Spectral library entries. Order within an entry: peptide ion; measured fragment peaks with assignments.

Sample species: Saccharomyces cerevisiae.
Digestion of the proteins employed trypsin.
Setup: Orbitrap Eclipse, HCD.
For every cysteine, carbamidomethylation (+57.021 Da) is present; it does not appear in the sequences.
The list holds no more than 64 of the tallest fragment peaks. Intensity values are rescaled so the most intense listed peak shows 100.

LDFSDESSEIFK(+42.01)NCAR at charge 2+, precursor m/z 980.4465
174.160 12 | 175.120 26 (y1) | 181.559 18 | 181.569 69 | 183.114 8 | 199.072 6 (ES-H2O internal) | 201.124 10 (a2) | 207.113 5 (FS-CO internal) | 217.083 9 (ES internal) | 229.119 29 (b2) |
235.109 17 (FS internal) | 245.077 9 (DE internal) | 246.157 8 (y2) | 263.103 5 (DF internal) | 271.130 5 | 294.953 9 | 330.181 5 | 332.109 11 (SDE internal) | 332.127 9 (DFS-H2O internal) | 350.135 16 (DFS internal) |
376.188 8 (b3) | 401.130 6 | 406.188 15 (y3) | 418.200 5 | 445.211 5 (b4-H2O) | 463.219 8 (b4) | 479.177 9 (FSDE internal) | 503.205 6 (y4-NH3) | 520.231 49 (y4) | 560.233 7 (b5-H2O) |
578.249 6 (b5) | 594.210 6 | 690.336 43 (y5) | 753.352 8 | 771.357 7 | 781.341 6 | 799.357 11 | 803.355 6 | 806.383 5 | 809.338 6 |
824.391 5 | 827.351 12 | 837.404 100 (y6) | 845.354 8 | 852.390 6 | 873.354 6 | 876.414 5 | 921.459 6 | 950.489 52 (y7) | 1079.531 37 (y8) |
1090.564 7 | 1166.562 61 (y9) | 1185.645 6 | 1218.629 12 | 1236.576 8 (y10-NH3) | 1237.596 6 | 1253.596 77 (y10) | 1319.669 14 | 1364.617 9 (y11-H2O) | 1365.628 11 (y11-H2O isotope) |
1382.639 28 (y11) | 1432.771 6 | 1497.668 33 (y12) | 1584.701 32 (y13)
Posterior probability: 99%

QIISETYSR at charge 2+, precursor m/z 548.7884
110.071 10 | 120.081 5 | 126.091 34 | 129.066 6 | 129.103 4 | 133.043 4 | 133.061 4 | 136.076 8 (Imm-Y) | 143.118 4 | 156.949 5 |
175.119 28 (y1) | 181.564 28 | 183.113 6 (IS-H2O internal) | 186.088 4 | 187.144 31 | 196.145 32 | 197.129 20 | 199.072 4 | 199.181 5 | 201.124 8 (IS internal) |
214.156 44 (a2) | 215.140 5 | 224.140 24 (b2-H2O) | 225.124 7 (b2-NH3) | 231.044 4 | 235.033 4 | 242.151 13 (b2) | 262.152 7 (y2) | 300.132 4 | 304.162 13 |
338.208 4 (b3-NH3) | 402.247 3 | 414.110 7 | 425.215 7 (y3) | 451.198 3 | 454.974 19 | 464.969 4 | 465.958 4 | 469.273 4 | 474.268 24 |
488.249 5 | 495.230 5 | 517.272 4 | 526.263 25 (y4) | 539.260 4 | 539.781 36 (prec-H2O++) | 569.318 3 | 571.782 6 | 573.337 7 | 642.358 11 |
655.307 17 (y5) | 706.355 6 | 715.357 5 | 715.861 6 | 724.328 8 (y6-H2O) | 742.338 87 (y6) | 778.374 4 | 830.445 4 | 837.404 4 | 855.421 100 (y7) |
867.482 4 | 883.418 5 | 968.503 4 (y8) | 1005.498 13
Posterior probability: 99%

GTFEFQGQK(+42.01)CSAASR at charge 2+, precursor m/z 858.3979
165.103 3 | 174.161 4 | 175.120 7 (y1) | 181.564 11 | 231.114 3 (TF-H2O internal) | 243.113 2 | 249.124 9 (TF internal) | 259.108 3 (FE-H2O internal) | 262.152 10 (y2) | 276.136 9 (FQ internal) |
277.119 24 (FE internal) | 288.118 2 | 288.136 32 (b3-H2O) | 294.953 4 | 306.146 7 (b3) | 333.189 13 (y3) | 372.157 2 | 378.165 2 (TFE internal) | 387.167 4 | 389.183 4 |
399.167 4 | 404.227 8 (y4) | 407.194 4 (a4) | 417.178 11 (b4-H2O) | 424.188 4 (FEF internal) | 435.189 13 (b4) | 444.190 3 | 467.226 2 | 491.259 17 (y5) | 536.252 5 |
537.239 4 | 546.236 2 (QK(+42.01)CS internal) | 554.263 4 (a5) | 558.765 4 (y10-H2O++) | 564.247 5 (b5-H2O) | 582.258 5 (b5) | 623.786 5 | 633.288 2 | 641.305 2 (y11++) | 651.289 30 (y6) |
692.303 2 (b12++) | 713.319 3 | 724.317 3 | 731.325 4 | 742.335 3 | 760.340 2 | 821.395 28 (y7) | 841.382 3 | 849.396 2 (prec-H2O++) | 932.433 4 (y8-NH3) |
949.452 13 (y8) | 989.448 8 (y9-NH3) | 1002.564 3 | 1006.475 100 (y9) | 1116.520 3 (y10-H2O) | 1117.509 15 (y10-NH3) | 1134.532 47 (y10) | 1246.554 2 | 1264.584 3 (y11-NH3) | 1281.604 39 (y11) |
1375.606 2 | 1392.630 2 (y12-H2O) | 1393.631 3 (y12-NH3) | 1410.648 11 (y12)
Posterior probability: 99%

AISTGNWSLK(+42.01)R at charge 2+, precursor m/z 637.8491
120.081 4 | 126.092 20 (Imm-K(ac)-NH3) | 136.076 14 | 157.134 72 (a2) | 159.092 4 (Imm-W) | 161.092 5 (ST-CO internal) | 171.077 5 (ST-H2O internal) | 175.120 16 (y1) | 181.571 4 | 185.129 23 (b2) |
189.088 4 (ST internal) | 199.181 4 | 201.124 4 (IS internal) | 228.099 4 | 251.103 6 | 254.151 4 (b3-H2O) | 272.161 7 (b3) | 279.099 5 | 345.226 10 (y2) | 355.199 4 (b4-H2O) |
365.183 4 | 382.210 5 | 457.222 6 | 458.310 10 (y3) | 474.222 6 | 475.234 15 | 485.218 4 | 493.244 6 | 493.760 5 (y8-NH3++) | 502.218 8 |
503.228 19 | 520.227 13 | 521.239 28 | 537.276 11 (y9-NH3++) | 538.238 5 | 545.267 5 | 545.342 43 (y4) | 548.223 23 | 549.234 82 | 549.316 6 |
557.219 4 | 564.316 4 | 566.233 8 | 567.244 13 | 580.826 9 | 621.332 4 | 697.382 5 | 731.422 31 (y5) | 763.448 7 | 789.425 4 |
832.469 14 | 845.464 20 (y6) | 878.475 7 | 885.461 5 (y7-NH3) | 893.486 9 | 902.486 49 (y7) | 963.528 5 | 1003.534 28 (y8) | 1048.580 7 | 1054.545 11 |
1072.557 4 (y9-H2O) | 1073.545 7 (y9-NH3) | 1076.612 6 | 1090.566 100 (y9)
Posterior probability: 99%

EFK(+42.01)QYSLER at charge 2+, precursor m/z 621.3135
120.081 20 (Imm-F) | 126.091 100 (Imm-K(ac)-NH3) | 129.102 9 | 136.076 11 (Imm-Y) | 143.118 11 (Imm-K(ac)) | 159.092 15 | 170.060 14 | 173.128 11 | 174.161 6 | 175.119 30 (y1) |
181.567 32 | 182.082 6 | 188.140 6 | 199.108 5 | 201.123 10 | 215.140 29 | 217.135 6 | 231.113 7 | 243.134 20 | 249.124 16 (a2) |
256.202 65 | 284.198 71 | 299.172 12 | 304.162 11 (y2) | 338.171 10 | 355.271 14 | 383.265 53 | 417.245 6 (y3) | 429.214 34 (b3-H2O) | 440.286 9 |
447.226 9 (b3) | 457.222 33 | 463.721 8 | 465.738 7 | 470.256 15 | 475.232 46 | 485.217 23 | 493.242 14 | 503.227 55 | 504.278 30 (y4) |
518.258 6 | 521.238 87 | 541.293 18 | 547.261 19 | 549.233 88 | 602.766 11 | 655.305 8 | 659.307 10 | 667.341 52 (y5) | 670.425 55 |
716.821 12 | 748.874 5 | 774.333 19 | 778.374 19 (y6-NH3) | 795.399 67 (y6) | 799.466 9 | 829.849 7 | 838.854 21 | 867.420 9 | 913.511 8 |
965.504 25 (y7) | 996.462 11 | 1000.541 55 | 1129.582 12
Posterior probability: 99%